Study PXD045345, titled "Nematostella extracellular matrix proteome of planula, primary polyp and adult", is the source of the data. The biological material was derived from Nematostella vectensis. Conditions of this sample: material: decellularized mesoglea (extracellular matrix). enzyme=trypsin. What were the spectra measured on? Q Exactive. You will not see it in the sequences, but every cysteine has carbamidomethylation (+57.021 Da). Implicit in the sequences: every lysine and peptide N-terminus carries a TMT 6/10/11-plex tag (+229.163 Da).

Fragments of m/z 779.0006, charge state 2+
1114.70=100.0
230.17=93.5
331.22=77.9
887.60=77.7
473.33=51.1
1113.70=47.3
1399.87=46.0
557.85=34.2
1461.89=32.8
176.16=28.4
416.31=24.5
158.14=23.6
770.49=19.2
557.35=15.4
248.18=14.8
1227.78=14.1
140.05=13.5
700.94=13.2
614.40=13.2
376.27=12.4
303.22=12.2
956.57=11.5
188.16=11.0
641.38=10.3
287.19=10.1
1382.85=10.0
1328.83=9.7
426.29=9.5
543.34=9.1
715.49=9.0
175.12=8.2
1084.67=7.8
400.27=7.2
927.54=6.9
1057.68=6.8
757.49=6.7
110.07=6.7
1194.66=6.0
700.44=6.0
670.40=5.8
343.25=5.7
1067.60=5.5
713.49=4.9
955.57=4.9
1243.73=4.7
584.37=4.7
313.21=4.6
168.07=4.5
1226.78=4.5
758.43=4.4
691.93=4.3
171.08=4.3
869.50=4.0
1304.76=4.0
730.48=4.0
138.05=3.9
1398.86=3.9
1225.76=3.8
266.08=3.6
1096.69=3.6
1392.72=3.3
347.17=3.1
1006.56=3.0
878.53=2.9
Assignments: 376.27 -> y1 +K; 473.33 -> y2 +P; 887.60 -> y4 +GK; 1113.70 -> y6 +PE; 557.35 -> y6²⁺; 1226.78 -> y7 +I; 331.22 -> b1 +T; 670.40 -> b4 +IPE; 1084.67 -> b6 +GK; 426.29 -> b2-H2O; 303.22 -> a1; 416.31 -> a2; 770.49 -> prec-NH3²⁺; 641.38 -> int PEGK; 230.17 -> whole tag
Proposed sequence: TIPEGKPK
Certainty: fairly high
Mods: only the fixed ones
Intensity explained: 46%
Backbone bonds with an ion: 5 of 7
Protein match: Gelsolin-like domain-containing protein (NEMVEDRAFT_v1g98476, A7RZ88)
Observed mass: 1555.987 Da
Order taken from the database: P3-E4, G5-K6